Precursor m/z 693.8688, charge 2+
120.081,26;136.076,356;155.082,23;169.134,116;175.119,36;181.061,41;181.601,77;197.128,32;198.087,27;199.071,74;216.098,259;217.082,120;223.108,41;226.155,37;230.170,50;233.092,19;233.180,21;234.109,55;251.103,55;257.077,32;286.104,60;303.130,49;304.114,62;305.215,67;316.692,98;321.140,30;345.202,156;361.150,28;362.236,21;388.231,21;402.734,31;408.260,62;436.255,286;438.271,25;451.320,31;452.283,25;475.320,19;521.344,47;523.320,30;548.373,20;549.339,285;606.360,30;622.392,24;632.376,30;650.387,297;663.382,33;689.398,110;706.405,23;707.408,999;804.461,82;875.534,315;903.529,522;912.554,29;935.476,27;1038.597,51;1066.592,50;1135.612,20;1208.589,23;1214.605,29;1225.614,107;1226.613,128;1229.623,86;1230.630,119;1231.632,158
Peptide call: (+304.21)-MLTGPVYSQS (prob. 0.99)
Formula: C55[13C]7H100N12[15N]2O19S
Explained intensity: 71%
Protein match: Cullin-associated NEDD8-dissociated protein 1 (Cand1, Q6ZQ38)
Residues: 778-787
Precursor neutral mass: 1385.723 Da
Order not fixed by the main ion series: Q9-S10
Annotated peaks: 707.41 -> b_4+, 903.53 -> b_6+, 136.08 -> Imm-Y, 875.53 -> a_6+, 650.39 -> b_3+, 436.26 -> b_1+, 549.34 -> b_2+, 216.10 -> y_2-H2O+, 217.08 -> y_2-NH3+, 169.13 -> int. PV-CO, 689.40 -> b_4-H2O+, 804.46 -> b_5+, 305.22 -> intact tag, 304.11 -> y_3-NH3+, 408.26 -> a_1+, 251.10 -> int. YS, 234.11 -> y_2+, 1038.60 -> a_7+, 1066.59 -> b_7+, 303.13 -> y_3-H2O+, 521.34 -> a_2+, 223.11 -> int. YS-CO, 197.13 -> int. PV, 632.38 -> b_3-H2O+, 321.14 -> y_3+, 622.39 -> a_3+, 155.08 -> int. GP, 1135.61 -> b_8-H2O+, 233.09 -> int. YS-H2O

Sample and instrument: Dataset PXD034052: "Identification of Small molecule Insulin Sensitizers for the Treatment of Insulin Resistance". Taxon: Mus musculus. Reduction, alkylation, SP3 cleanup, trypsin/Lys-C digestion, TMTpro-16plex labelling, pooling, basic pH reverse-phase fractionation (24 fractions, 12 analysed), stage-tip desalting, LC-MS/MS on Orbitrap Eclipse. enzyme=trypsin. MS/MS on Orbitrap Eclipse, fragmentation by HCD.